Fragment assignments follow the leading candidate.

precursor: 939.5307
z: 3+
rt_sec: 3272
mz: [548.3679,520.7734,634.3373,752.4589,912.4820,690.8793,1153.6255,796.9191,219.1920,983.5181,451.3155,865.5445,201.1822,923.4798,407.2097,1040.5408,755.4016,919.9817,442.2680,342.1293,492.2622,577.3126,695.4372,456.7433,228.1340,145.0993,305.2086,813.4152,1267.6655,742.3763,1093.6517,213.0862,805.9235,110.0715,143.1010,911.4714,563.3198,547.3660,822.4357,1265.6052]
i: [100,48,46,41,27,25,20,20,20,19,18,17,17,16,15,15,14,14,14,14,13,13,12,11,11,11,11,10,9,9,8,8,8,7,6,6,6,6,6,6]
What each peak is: [(451.3155, "y(1)"), (548.3679, "y(2)"), (695.4372, "y(3)"), (752.4589, "y(4)"), (865.5445, "y(5)"), (1093.6517, "y(7)"), (442.2680, "b(1)"), (742.3763, "b(4)"), (813.4152, "b(5)"), (407.2097, "b(5)++"), (912.4820, "b(6)"), (456.7433, "b(6)++"), (983.5181, "b(7)"), (492.2622, "b(7)++"), (1040.5408, "b(8)"), (520.7734, "b(8)++"), (1153.6255, "b(9)"), (577.3126, "b(9)++"), (1267.6655, "b(10)"), (634.3373, "b(10)++"), (690.8793, "b(11)++"), (755.4016, "b(12)++"), (805.9235, "b(13)++"), (919.9817, "b(15)++"), (796.9191, "b(13)-H2O++"), (911.4714, "b(15)-NH3++"), (228.1340, "int IN"), (110.0715, "imm H")]
Leading candidate: (+304.21)-HGQDAVAGINLETIDILGFPK(+304.21)
Confidence: 99%
Modified residues: an iTRAQ 8-plex tag on the N-terminus and an iTRAQ 8-plex tag on K21
Monoisotopic mass: 2815.5694 Da
Residues the ladder does not order: G2-D4

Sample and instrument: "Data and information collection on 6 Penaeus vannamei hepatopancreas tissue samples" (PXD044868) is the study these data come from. The sample comes from Penaeus vannamei. Sample conditions: material: hepatopancreas; treatment: white spot syndrome virus infection; time: 12 h post infection. Digestion was done with trypsin. Measured on Q Exactive HF.